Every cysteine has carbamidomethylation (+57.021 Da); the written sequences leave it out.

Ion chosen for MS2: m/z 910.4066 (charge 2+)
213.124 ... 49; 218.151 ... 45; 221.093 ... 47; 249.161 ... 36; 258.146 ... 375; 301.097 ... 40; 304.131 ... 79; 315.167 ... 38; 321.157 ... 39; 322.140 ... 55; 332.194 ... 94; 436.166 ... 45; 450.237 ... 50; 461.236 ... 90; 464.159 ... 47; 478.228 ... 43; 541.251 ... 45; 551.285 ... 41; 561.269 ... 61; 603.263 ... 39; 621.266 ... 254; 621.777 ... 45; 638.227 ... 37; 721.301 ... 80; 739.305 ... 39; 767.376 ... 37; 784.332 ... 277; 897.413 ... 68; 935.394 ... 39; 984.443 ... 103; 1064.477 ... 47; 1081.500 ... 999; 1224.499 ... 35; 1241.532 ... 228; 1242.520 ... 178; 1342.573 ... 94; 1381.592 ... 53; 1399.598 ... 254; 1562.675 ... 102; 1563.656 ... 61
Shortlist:
- SGIYGTCPSIYCENAK	99%
Modifications: only the fixed ones; Elemental formula: C77H118N20O27S2; Theoretical neutral mass: 1818.7917 Da; Matched intensity: 84%; Measured neutral mass: 1818.799 Da; Order taken from the database: S1-I3, A15-K16
Marked peaks:
- y2, 218.151
- internal YG, 221.093
- b3, 258.146
- internal YGT-H2O, 304.131
- y3-NH3, 315.167
- internal YGT, 322.140
- y3, 332.194
- a5, 450.237
- y4, 461.236
- b5, 478.228
- y9(2+), 541.251
- b6-H2O, 561.269
- y5-H2O, 603.263
- y5, 621.266
- b7-H2O, 721.301
- b7, 739.305
- y6, 784.332
- y7, 897.413
- y8, 984.443
- y9-NH3, 1064.477
- y9, 1081.500
- y10-NH3, 1224.499
- y10, 1241.532
- y11, 1342.573
- y12-H2O, 1381.592
- y12, 1399.598
- y13, 1562.675

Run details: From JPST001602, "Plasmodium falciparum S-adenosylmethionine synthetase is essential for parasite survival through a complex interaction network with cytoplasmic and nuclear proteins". Conditions of this sample: organism: Plasmodium falciparum; strain: NF54; extract: streptavidin pull-down of biotinylated proteins; method: nanoLC-MS/MS Orbitrap Exploris 480 DDA positive mode. The peptides result from digestion with trypsin. Acquired with HCD fragmentation.